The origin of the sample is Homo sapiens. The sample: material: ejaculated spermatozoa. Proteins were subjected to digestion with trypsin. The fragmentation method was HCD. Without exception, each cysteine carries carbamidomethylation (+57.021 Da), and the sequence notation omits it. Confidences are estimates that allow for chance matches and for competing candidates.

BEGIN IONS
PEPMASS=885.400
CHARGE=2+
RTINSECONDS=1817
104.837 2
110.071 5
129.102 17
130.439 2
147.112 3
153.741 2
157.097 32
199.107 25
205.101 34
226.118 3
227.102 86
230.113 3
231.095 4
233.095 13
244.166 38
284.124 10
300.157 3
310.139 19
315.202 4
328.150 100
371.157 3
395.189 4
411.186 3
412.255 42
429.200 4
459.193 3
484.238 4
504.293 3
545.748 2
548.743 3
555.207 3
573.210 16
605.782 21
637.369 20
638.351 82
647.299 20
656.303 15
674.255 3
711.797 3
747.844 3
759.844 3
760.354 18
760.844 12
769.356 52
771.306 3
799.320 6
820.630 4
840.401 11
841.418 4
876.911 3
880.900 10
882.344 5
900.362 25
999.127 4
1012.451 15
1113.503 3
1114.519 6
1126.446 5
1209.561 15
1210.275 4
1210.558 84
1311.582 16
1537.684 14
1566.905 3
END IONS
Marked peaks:
y1-H2O 129.102
y1 147.112
internal-TP 199.107
a2 205.101
internal-PE 227.102
internal-ET 231.095
b2 233.095
y2 244.166
internal-TPT 300.157
internal-PET-H2O 310.139
y3 315.202
internal-PET 328.150
internal-PTGD 371.157
internal-PQ[+0.9840]PA 395.189
y4 412.255
internal-ETPT 429.200
b4 459.193
y11-NH3++ 548.743
internal-PTGDSD 573.210
y12++ 605.782
y6 638.351
y13-H2O++ 647.299
y13++ 656.303
y15-H2O++ 760.354
y15-NH3++ 760.844
y15++ 769.356
y8 840.401
y10 1012.451
y11 1113.503
y12 1210.558
y13 1311.582
y15 1537.684
Top candidate: TMPETPTGDSDPQ[+0.9840]PAPK
Match confidence: firm
Chemical formula: C74H116N18O30S; Calculated monoisotopic mass: 1768.7825 Da; Share of listed intensity explained: 80%; Protein's organism: Homo sapiens; Precursor neutral mass: 1768.785 Da; Residues the ladder does not order: T1-M2, P3-E4, G8-D9, S10-D11, P12-Q13